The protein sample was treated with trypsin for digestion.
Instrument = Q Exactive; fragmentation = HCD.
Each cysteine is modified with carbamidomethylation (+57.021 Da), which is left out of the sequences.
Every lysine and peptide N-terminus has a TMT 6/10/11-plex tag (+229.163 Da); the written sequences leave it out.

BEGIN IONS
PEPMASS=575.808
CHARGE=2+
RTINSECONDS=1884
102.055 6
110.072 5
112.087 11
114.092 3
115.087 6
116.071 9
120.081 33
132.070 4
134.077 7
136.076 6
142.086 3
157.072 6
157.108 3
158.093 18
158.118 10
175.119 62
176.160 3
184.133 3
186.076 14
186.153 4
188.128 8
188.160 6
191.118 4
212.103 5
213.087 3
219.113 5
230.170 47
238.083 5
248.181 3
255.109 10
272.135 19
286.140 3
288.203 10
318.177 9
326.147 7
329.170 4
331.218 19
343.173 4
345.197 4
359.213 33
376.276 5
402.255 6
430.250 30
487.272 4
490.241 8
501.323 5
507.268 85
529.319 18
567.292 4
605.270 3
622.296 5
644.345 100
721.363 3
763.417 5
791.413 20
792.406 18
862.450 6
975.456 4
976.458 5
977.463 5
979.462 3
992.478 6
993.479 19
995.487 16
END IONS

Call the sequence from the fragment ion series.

The precursor, m/z 575.808 with charge state 2+, has neutral mass 1149.601 Da.

With water plus a proton (19.018) as the starting point, the y ladder from the C-terminus reads:
y1 175.119: +156.101 = R
y 507.268: +332.149 = an open gap
y 622.296: +115.028 = D
y 721.363: +99.067 = V
y 792.406: +71.043 = A
Last y -> MH+ (whole peptide): 358.20 = E with the terminal +229.16

Take a proton (1.007) as the start and read the b series from the N-terminus:
b1 359.213: +358.206 = E with the terminal +229.16
b2 430.250: +71.037 = A
b3 529.319: +99.069 = V
b4 644.345: +115.026 = D
b5 791.413: +147.068 = F
b6 862.450: +71.037 = A
Step from the final b ion to the whole peptide (MH+ - H2O): 270.15 = a gap (could be N + R, in either order)

Across the two ladders, b 862.450 to the complement of y 175.119: 114.05 = N

The peptide assignment is EAVDFANR, for which the calculated mass is 1149.598 Da.

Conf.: 99%
Annotated peaks: 175.12 [y1]; 507.27 [y4]; 622.30 [y5]; 721.36 [y6]; 792.41 [y7]; 359.21 [b1]; 430.25 [b2]; 529.32 [b3]; 644.35 [b4]; 791.41 [b5]; 862.45 [b6]; 157.11 [y1-18]; 158.09 [y1-17]; 272.14 [y2-17]; 343.17 [y3-17]; 490.24 [y4-17]; 605.27 [y5-17]; 331.22 [a1]; 402.26 [a2]; 501.32 [a3]; 763.42 [a5]; 567.29 [parent-17^2+]; 191.12 [int. FA-28]; 219.11 [int. FA]; 286.14 [int. AVD]; 102.06 [immonium E]; 112.09 [immonium R-17]; 120.08 [immonium F]; 230.17 [whole tag]